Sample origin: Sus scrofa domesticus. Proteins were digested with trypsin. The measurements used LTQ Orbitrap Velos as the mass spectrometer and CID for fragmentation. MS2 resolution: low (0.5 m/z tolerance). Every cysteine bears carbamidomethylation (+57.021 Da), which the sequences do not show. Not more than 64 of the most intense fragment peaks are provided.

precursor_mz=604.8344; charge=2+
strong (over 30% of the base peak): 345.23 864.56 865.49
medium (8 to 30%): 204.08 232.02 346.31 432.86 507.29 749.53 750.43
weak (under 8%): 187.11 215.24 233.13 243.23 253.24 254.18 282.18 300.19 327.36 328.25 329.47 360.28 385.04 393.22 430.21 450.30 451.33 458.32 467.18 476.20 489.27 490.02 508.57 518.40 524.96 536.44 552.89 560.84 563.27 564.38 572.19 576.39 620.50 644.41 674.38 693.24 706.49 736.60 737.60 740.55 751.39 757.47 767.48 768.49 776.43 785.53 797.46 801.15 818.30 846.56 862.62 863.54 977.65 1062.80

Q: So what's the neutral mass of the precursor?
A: The calculation (m/z − 1.00728) × 2 returns 1207.654 Da.

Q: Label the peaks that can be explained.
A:
y3 360.28
y4 507.29
y5 620.50
y6 767.48
y7 864.56
y7++ 432.86
y8 977.65
y9++ 524.96
b2 232.02
b3 345.23
y2-NH3 187.11
y6-H2O 749.53
y6-NH3 750.43
y7-H2O 846.56
a6 674.38
a2 or y2 204.08
y6-NH3 isotope 751.39
y6 isotope 768.49
y7 isotope 865.49

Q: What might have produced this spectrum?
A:
- CALPFIFRGK (firm, 99%)

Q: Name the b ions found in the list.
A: b2 and b3.

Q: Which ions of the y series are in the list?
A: y3, y4, y5, y6, y7, y8 and y9.

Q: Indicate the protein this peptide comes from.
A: Seminal plasma protein pB1 (P80964), residues 89 to 98 (shared; other genes: 1).